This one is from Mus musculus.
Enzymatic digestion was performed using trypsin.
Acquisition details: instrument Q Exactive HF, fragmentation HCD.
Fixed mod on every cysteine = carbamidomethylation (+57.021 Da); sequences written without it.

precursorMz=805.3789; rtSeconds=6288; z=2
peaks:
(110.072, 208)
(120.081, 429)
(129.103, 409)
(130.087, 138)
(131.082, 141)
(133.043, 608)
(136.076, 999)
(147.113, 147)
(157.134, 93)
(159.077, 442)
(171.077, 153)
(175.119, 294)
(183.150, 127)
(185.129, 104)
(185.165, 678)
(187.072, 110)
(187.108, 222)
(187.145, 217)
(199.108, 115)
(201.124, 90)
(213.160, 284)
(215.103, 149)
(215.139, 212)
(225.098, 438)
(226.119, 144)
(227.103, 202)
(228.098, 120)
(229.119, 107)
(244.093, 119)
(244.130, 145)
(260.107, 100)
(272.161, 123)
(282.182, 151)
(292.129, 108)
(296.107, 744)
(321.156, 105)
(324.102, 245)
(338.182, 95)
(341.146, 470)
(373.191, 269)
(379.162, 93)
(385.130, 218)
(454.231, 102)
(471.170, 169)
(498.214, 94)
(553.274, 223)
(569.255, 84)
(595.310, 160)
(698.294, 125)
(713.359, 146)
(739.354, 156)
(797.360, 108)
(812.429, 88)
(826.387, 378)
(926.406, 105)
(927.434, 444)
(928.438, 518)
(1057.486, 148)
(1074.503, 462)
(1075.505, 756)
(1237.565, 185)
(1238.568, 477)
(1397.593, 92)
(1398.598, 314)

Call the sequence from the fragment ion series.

In neutral form, the 2+ precursor at m/z 805.3789 has a mass of 1608.743 Da.

y-ion series, C-terminus onward, starting at 19.018 (water plus a proton):
y1 175.119: +156.101 = R
y2 338.182: +163.063 = Y
y4 553.274: +215.092 = a gap (could be N + T, or Q + S, in either order)
y5 739.354: +186.080 = W
y6 826.387: +87.033 = S
y7 927.434: +101.047 = T
y8 1074.503: +147.069 = F
y9 1237.565: +163.062 = Y
y10 1397.593: +160.028 = C(+57.02)
Gap between the last y ion and the whole peptide (MH+): 212.16 = a gap (could be L/I + V, in either order)

Stepping through the b ions from the N-terminus, beginning from a proton (1.007):
b2 213.160: +212.153 = a gap (could be L/I + V, in either order)
b3 373.191: +160.031 = C(+57.02)
b(n) 1057.486: +684.295 = unidentified residues

Partial sequence: {212.153}CYFTSW{215.092}YR.

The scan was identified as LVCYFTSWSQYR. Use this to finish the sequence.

212.153: LV, 212.152 by calculation
215.092: SQ, 215.091 by calculation
The whole peptide comes to 1608.739 Da, against 1608.743 measured.

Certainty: very strong, 99%
What each peak is: 120.081 immonium F; 133.043 immonium C(cam); 136.076 immonium Y; 175.119 y1; 185.165 a2; 213.160 b2; 321.156 y2-NH3; 338.182 y2; 373.191 b3; 379.162 int(SQY); 471.170 int(CYF); 553.274 y4; 739.354 y5; 826.387 y6; 927.434 y7; 928.438 y7 M+1; 1057.486 b8; 1074.503 y8; 1237.565 y9; 1397.593 y10